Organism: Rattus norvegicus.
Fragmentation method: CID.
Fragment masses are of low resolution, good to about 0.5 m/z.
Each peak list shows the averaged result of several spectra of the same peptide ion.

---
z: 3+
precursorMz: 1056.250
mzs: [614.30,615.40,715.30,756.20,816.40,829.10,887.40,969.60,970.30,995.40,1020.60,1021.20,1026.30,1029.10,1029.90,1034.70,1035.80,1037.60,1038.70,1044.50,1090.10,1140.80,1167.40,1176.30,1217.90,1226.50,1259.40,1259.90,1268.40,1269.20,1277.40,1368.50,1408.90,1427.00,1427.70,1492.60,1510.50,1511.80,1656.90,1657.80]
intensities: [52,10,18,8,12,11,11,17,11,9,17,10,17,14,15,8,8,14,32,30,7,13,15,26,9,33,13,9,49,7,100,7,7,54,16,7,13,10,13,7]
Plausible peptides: {"EATLQPLLQDILHALPALIQTATTPSDPAK": "90%"}
Calculated monoisotopic mass: 3165.7285 Da
Matched intensity: 70%
Backbone bonds with an ion: 10 of 29
Assigned peaks: 614.30 y6; 615.40 y6+i; 715.30 y7; 756.20 y15^2; 816.40 y8; 829.10 b15^2; 887.40 y9; 969.60 b18^2; 1020.60 y20-H2O^2; 1026.30 b19^2; 1029.90 y20^2; 1090.10 b20^2; 1140.80 b21^2; 1176.30 b22^2; 1217.90 b23-H2O^2; 1226.50 b23^2; 1268.40 b24-H2O^2; 1277.40 b24^2; 1368.50 y26-NH3^2; 1427.00 b27^2; 1510.50 y29-H2O^2 or b29^2; 1656.90 b15; 1657.80 b15+i